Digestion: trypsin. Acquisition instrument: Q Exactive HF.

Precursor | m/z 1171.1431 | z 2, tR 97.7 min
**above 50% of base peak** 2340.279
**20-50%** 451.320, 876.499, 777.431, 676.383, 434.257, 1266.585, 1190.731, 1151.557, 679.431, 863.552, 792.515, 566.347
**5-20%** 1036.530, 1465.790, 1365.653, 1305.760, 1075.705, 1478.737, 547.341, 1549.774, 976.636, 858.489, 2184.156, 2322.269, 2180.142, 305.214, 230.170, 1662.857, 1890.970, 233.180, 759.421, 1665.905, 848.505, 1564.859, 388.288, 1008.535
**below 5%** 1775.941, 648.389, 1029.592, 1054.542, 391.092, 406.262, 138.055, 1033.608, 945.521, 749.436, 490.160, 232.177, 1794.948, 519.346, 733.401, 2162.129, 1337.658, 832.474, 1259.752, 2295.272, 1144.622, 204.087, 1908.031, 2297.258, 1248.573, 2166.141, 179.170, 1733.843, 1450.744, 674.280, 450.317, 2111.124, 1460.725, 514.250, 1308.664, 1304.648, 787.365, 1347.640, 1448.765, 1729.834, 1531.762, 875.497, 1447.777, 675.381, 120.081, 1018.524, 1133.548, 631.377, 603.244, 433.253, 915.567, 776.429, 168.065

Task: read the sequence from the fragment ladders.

For precursor m/z 1171.1431 and charge 2+: neutral mass 2340.272 Da.

y series, read from the C-terminus, beginning at water plus a proton (19.018):
y1 451.320: +432.302 = K(+304.21)
y2 566.347: +115.027 = D
y3 679.431: +113.084 = L/I
y4 792.515: +113.084 = L/I
y5 863.552: +71.037 = A
y6 976.636: +113.084 = L/I
y7 1075.705: +99.069 = V
y8 1190.731: +115.026 = D
y9 1305.760: +115.029 = possibly D
y10 1465.790: +160.030 = C(+57.02)
y11 1564.859: +99.069 = V
y12 1665.905: +101.046 = T
y13 1794.948: +129.043 = E
y14 1908.031: +113.083 = L/I
MH+ - last y ion: 433.25 = E with the terminal +304.21

Beginning at a proton (1.007), read the b ions from the N-terminus:
b1 434.257: +433.250 = E with the terminal +304.21
b2 547.341: +113.084 = L/I
b3 676.383: +129.042 = E
b4 777.431: +101.048 = T
b5 876.499: +99.068 = V
b6 1036.530: +160.031 = C(+57.02)
b7 1151.557: +115.027 = possibly D
b8 1266.585: +115.028 = D
b9 1365.653: +99.068 = V
b10 1478.737: +113.084 = L/I
b11 1549.774: +71.037 = A
b12 1662.857: +113.083 = L/I
b13 1775.941: +113.084 = L/I
b14 1890.970: +115.029 = D
From the last b ion to the whole peptide (MH+, less water): 432.30 = K(+304.21)

Combined: [+304.2071]-ELETVC[+57.0215]<gap 115.027>DVLALLDK[+304.2071]. These steps give only the mass of each gap. I and L are not distinguished.

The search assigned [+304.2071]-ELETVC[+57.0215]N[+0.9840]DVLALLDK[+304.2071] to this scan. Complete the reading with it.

- N[+0.9840]: calculated 115.027, observed 115.027
Peptide mass: 2340.274 Da (calculated).

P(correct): 0.99
Annotated peaks: 305.214 (tag ion), 391.092 (internal C[+57.0215]N[+0.9840]D), 406.262 (a(1)), 434.257 (b(1)), 451.320 (y(1)), 490.160 (internal VC[+57.0215]N[+0.9840]D), 519.346 (a(2)), 547.341 (b(2)), 566.347 (y(2)), 648.389 (a(3)), 676.383 (b(3)), 679.431 (y(3)), 733.401 (y(10)++), 749.436 (a(4)), 759.421 (b(4)-H2O), 777.431 (b(4)), 792.515 (y(4)), 848.505 (a(5)), 858.489 (b(5)-H2O), 863.552 (y(5)), 876.499 (b(5)), 945.521 (y(14)-H2O++), 976.636 (y(6)), 1008.535 (a(6)), 1018.524 (b(6)-H2O), 1036.530 (b(6)), 1075.705 (y(7)), 1133.548 (b(7)-H2O), 1151.557 (b(7)), 1190.731 (y(8)), 1248.573 (b(8)-H2O), 1266.585 (b(8)), 1305.760 (y(9)), 1337.658 (a(9)), 1347.640 (b(9)-H2O), 1365.653 (b(9)), 1447.777 (y(10)-H2O), 1448.765 (y(10)-NH3), 1450.744 (a(10)), 1460.725 (b(10)-H2O), 1465.790 (y(10)), 1478.737 (b(10)), 1531.762 (b(11)-H2O), 1549.774 (b(11)), 1564.859 (y(11)), 1662.857 (b(12)), 1665.905 (y(12)), 1775.941 (b(13)), 1794.948 (y(13)), 1890.970 (b(14)), 1908.031 (y(14))